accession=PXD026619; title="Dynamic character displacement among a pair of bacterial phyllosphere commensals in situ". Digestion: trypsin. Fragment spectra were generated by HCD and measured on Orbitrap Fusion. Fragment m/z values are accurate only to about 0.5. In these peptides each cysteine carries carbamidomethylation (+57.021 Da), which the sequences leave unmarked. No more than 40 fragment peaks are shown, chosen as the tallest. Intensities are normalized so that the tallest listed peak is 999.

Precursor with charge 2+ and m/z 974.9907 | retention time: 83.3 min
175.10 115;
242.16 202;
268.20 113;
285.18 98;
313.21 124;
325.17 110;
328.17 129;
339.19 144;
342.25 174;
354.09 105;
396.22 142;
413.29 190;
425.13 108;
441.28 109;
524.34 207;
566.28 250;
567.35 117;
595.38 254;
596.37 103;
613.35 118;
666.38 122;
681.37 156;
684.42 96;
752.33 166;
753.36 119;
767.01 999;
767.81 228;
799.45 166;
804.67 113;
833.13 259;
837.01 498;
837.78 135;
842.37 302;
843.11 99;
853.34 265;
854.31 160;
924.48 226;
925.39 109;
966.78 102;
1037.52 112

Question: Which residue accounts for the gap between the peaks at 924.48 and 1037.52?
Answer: A residue mass of 113.08, that of leucine or isoleucine (L/I), matches the observed gap of 113.04.

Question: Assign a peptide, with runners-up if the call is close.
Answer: {"AGLAGATAALDLATADYNNR": "almost certain, 99%"}

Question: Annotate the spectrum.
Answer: 175.10 (y1), 566.28 (y4), 681.37 (y5), 752.33 (y6), 853.34 (y7), 924.48 (y8), 1037.52 (y9), 242.16 (b3), 313.21 (b4), 441.28 (b6), 613.35 (b8), 684.42 (b9), 524.34 (b7-H2O), 595.38 (b8-H2O), 666.38 (b9-H2O), 285.18 (a4), 342.25 (a5), 413.29 (a6), 567.35 (y4 isotope), 596.37 (b8-H2O isotope), 854.31 (y7 isotope), 925.39 (y8 isotope)

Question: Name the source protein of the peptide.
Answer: Efflux transporter outer membrane subunit (N4G62_18105, A0ABU5LW23, Sphingomonas sanguinis), residues 350 to 369; the same sequence is also encoded elsewhere (other genes: 4).

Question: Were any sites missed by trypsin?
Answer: Missed sites: 0.

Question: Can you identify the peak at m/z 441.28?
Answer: m/z 441.28: b6, the first 6 residues (AGLAGA), charge 1+.